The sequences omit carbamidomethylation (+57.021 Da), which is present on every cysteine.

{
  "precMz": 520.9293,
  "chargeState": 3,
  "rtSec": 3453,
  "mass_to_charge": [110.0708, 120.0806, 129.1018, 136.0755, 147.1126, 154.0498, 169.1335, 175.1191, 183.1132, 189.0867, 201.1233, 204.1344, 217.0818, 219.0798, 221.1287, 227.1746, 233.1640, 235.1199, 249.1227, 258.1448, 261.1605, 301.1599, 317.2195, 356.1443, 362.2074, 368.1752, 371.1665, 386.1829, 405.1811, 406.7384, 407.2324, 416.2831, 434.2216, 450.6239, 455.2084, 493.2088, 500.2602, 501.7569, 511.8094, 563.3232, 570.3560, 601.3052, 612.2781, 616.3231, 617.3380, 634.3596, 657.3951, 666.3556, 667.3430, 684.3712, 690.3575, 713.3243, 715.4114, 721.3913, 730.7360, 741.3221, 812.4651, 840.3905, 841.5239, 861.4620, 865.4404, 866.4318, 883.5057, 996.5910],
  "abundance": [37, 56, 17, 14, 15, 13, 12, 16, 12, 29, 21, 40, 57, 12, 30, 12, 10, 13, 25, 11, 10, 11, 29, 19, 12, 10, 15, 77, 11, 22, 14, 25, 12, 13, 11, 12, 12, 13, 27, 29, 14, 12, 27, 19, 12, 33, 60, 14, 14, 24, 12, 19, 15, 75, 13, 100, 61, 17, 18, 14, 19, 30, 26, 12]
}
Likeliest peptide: TFHPEEVSAM[Oxidation]VLGK, very strong
Modifications: oxidation on M10
Chemical formula: C69H109N17O22S
Monoisotopic mass: 1559.7654 Da
Explained intensity: 55%
Cleavages seen: 11 of 13
Stretches of unproven order: T1-F2, P4-E5
Peak annotations: 110.0708: H immonium; 120.0806: F immonium; 129.1018: y1-H2O+; 147.1126: y1+; 204.1344: y2+; 219.0798: internal AM[Oxidation]; 221.1287: a2+; 235.1199: internal HP; 249.1227: b2+; 258.1448: internal VSA; 317.2195: y3+; 356.1443: internal PEE; 368.1752: b3-H2O+; 371.1665: b6++; 386.1829: b3+; 405.1811: internal VSAM[Oxidation]; 416.2831: y4+; 455.2084: b8-H2O++; 563.3232: y5+; 612.2781: b5+; 617.3380: y6-NH3+; 634.3596: y6+; 657.3951: y7-CH4SO+; 713.3243: a6+; 721.3913: y7+; 741.3221: b6+; 840.3905: b7+

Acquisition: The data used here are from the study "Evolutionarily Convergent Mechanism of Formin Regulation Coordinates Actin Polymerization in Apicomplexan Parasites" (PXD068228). Organism(s): Toxoplasma gondii ME49. Sample conditions: strain: ME49; extract: in-gel tryptic digest. Protease for the digest: trypsin. Spectrometer: Orbitrap Eclipse.